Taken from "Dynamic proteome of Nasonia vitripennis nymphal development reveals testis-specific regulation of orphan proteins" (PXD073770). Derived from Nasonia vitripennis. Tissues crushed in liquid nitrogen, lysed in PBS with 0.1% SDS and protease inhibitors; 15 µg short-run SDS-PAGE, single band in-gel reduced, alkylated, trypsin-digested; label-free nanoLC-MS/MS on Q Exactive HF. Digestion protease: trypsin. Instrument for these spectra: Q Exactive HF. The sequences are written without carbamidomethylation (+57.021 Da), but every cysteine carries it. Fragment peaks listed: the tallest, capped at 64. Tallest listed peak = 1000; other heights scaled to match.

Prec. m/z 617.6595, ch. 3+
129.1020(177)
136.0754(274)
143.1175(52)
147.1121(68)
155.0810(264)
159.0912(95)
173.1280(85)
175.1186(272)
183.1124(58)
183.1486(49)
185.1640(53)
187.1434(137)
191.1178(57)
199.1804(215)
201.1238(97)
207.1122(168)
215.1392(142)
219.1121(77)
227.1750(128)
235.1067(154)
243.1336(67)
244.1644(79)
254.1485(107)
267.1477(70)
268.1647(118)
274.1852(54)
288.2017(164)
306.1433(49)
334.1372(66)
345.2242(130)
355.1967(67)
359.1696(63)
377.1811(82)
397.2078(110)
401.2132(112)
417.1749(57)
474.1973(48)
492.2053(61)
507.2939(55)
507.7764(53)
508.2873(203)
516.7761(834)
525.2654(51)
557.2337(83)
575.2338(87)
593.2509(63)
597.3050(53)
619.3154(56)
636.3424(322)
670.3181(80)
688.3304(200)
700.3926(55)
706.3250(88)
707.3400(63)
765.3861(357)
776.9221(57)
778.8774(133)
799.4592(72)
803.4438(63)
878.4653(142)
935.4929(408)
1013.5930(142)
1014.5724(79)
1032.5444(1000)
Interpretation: ISAFADTIPGLEQYAVR
Certainty: 0.99
PTMs: none; Formula: C84H131N21O26; Matched intensity: 72%; Bonds covered: 10 of 16; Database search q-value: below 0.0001; From protein: T-complex protein 1 subunit theta (100116313, A0A7M7J578); Species: Nasonia vitripennis; Neutral mass: 1849.957 Da; Residues the ladder does not order: I1-S2, A3-I8
Ion assignments: imm(Y) (136.0754); internal-PG (155.0810); a2 (173.1280); y1 (175.1186); b2-H2O (183.1124); internal-TI-CO (187.1434); internal-AF-CO (191.1178); b2 (201.1238); internal-YA-CO (207.1122); internal-TI (215.1392); internal-AF (219.1121); internal-YA (235.1067); internal-LE (243.1336); a3 (244.1644); b3-H2O (254.1485); internal-IPG (268.1647); y2 (274.1852); internal-SAF (306.1433); internal-FAD (334.1372); y3 (345.2242); internal-SAFA (377.1811); internal-PGLE (397.2078); b4-H2O (401.2132); internal-EQYA (492.2053); y9-H2O(2+) (507.7764); y4 (508.2873); y9(2+) (516.7761); internal-PGLEQ (525.2654); y5-NH3 (619.3154); y5 (636.3424); b7-H2O (688.3304); y6 (765.3861); y7 (878.4653); y8 (935.4929); y9 (1032.5444)